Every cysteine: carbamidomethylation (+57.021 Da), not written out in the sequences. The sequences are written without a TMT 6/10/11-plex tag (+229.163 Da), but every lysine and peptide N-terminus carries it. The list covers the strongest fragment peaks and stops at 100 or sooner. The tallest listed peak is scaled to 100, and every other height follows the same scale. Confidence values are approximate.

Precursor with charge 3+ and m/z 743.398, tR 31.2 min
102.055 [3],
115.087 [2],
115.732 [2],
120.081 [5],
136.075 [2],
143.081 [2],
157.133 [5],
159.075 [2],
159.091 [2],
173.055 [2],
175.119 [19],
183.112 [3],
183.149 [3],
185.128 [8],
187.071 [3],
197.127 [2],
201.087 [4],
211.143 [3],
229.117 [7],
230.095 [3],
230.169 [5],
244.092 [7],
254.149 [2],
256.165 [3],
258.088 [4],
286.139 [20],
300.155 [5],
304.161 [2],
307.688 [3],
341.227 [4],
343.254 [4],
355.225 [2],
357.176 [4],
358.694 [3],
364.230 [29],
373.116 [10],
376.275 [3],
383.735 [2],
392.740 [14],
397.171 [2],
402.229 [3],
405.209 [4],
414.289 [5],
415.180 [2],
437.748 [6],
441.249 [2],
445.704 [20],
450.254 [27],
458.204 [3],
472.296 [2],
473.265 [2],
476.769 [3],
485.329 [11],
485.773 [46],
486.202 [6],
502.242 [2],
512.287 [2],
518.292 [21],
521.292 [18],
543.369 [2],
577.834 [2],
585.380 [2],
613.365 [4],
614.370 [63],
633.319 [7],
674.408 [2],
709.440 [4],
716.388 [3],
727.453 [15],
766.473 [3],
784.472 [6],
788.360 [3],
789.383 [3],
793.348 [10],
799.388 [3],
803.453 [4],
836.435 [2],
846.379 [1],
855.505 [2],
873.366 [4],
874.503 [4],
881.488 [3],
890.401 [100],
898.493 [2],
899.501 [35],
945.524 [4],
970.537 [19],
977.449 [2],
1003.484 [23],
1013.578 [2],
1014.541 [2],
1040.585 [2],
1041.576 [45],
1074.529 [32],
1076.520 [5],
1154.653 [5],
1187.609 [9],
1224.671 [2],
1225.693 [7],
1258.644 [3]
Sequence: LAAELGDAALALPCDITER
How sure: 0.99
Chemical formula: C93[13C]4H163N24[15N]O32S; Calculated mass: 2227.1721 Da; Intensity explained: 70%; Bonds covered: 18 of 18; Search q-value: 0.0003; Precursor neutral mass: 2227.172 Da; Order taken from the database: none
Ions assigned:
imm E: 102.055
internal AA-CO: 115.087
internal AA: 143.081
internal AL-CO: 157.133
internal DA-CO: 159.075
internal GD: 173.055
y1: 175.119
internal LP-CO: 183.149
internal AL: 185.128
internal DA: 187.071
internal AE: 201.087
internal LP: 211.143
internal DI: 229.117
internal PC-CO: 230.095
intact tag: 230.169
internal GDA: 244.092
internal AAL: 256.165
internal PC: 258.088
internal LGD: 286.139
internal ELG: 300.155
y2: 304.161
b1: 343.254
internal LGDA: 357.176
internal PCD: 373.116
y3: 405.209
b2: 414.289
internal ELGD: 415.180
y7²⁺: 445.704
b3: 485.329
internal LPCD: 486.202
y8²⁺: 502.242
y4: 518.292
b4: 614.370
y5: 633.319
b5-H2O: 709.440
b5: 727.453
b6: 784.472
y6: 793.348
b7-H2O: 881.488
y7: 890.401
b7: 899.501
b8: 970.537
y8: 1003.484
a9: 1013.578
b9: 1041.576
y9: 1074.529
b10: 1154.653
y10: 1187.609
b11: 1225.693
y11: 1258.644

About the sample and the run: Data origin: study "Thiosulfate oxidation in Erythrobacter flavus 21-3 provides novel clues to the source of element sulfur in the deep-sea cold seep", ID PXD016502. This sample is of Qipengyuania flava origin. Sample conditions: strain: 21-3; genome: CP032228; material: cells; genotype: wild type; medium: 2216E marine broth in artificial seawater. Proteolysis: trypsin. The instrument was Q Exactive Plus, and the fragmentation method was HCD.